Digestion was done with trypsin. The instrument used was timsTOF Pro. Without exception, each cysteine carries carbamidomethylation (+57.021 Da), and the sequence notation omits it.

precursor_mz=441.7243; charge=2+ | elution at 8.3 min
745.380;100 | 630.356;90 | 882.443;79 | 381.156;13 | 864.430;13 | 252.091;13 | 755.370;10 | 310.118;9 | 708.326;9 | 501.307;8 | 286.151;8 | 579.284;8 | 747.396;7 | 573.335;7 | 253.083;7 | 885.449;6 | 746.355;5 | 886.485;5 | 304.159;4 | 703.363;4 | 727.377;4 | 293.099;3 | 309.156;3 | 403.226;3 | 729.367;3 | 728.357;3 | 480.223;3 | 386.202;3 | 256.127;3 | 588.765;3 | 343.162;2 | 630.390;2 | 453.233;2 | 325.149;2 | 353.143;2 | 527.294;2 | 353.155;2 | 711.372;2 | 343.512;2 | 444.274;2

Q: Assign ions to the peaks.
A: {"y_2 +ER": 304.159, "y_3 +V": 403.226, "y_5 +AV": 573.335, "y_6 +G": 630.356, "y_7 +D": 745.380, "b_3 +HDG": 310.118, "b_4 +A": 381.156, "b_5 +V": 480.223, "b_6 +V": 579.284, "b_7 +E": 708.326, "y_2-H2O": 286.151, "y_3-NH3": 386.202, "y_7-H2O": 727.377, "y_7-NH3": 728.357, "a_4": 353.155, "prec": 882.443, "internal-DGAV": 343.162}

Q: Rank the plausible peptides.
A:
1) HDGAVVER	99%

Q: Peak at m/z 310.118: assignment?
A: You are looking at b_3 at m/z 310.118, which corresponds to the first 3 residues (HDG), charge 1+.